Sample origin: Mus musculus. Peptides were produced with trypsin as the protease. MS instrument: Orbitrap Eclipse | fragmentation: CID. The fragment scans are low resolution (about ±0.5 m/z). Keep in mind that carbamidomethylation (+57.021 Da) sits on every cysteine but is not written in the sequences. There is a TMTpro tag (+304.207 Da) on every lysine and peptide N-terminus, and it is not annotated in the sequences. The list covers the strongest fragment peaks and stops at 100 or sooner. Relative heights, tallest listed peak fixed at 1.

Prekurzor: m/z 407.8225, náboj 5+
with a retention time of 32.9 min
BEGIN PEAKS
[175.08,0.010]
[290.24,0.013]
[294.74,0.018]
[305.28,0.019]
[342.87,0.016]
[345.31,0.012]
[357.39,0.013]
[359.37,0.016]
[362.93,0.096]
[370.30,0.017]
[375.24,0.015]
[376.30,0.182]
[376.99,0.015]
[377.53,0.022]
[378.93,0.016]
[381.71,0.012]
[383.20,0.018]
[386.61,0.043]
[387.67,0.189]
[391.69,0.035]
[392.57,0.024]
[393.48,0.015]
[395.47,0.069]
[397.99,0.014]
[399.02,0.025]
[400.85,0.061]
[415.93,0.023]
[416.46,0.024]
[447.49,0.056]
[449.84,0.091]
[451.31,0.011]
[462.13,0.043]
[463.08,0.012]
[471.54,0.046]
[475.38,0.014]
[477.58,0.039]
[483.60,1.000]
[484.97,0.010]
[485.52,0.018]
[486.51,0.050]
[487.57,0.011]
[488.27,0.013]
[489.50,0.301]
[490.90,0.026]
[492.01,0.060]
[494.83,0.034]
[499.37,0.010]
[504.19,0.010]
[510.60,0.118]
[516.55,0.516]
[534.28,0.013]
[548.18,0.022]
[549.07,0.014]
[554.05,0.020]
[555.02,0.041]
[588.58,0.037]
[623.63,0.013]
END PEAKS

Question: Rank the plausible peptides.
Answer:
#1 ALVTTHHLM(ox)VHGNER (95%)

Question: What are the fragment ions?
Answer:
376.30	b(1)
387.67	b(8)-H2O+++
449.84	y(11)+++
471.54	b(2)-H2O
483.60	y(12)+++
486.51	y(8)++
489.50	b(2)
510.60	y(13)-H2O+++
516.55	y(13)+++
555.02	y(9)++
588.58	b(3)

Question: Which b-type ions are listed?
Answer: b1, b2 and b3.

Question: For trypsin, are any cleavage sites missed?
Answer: Missed sites: 0.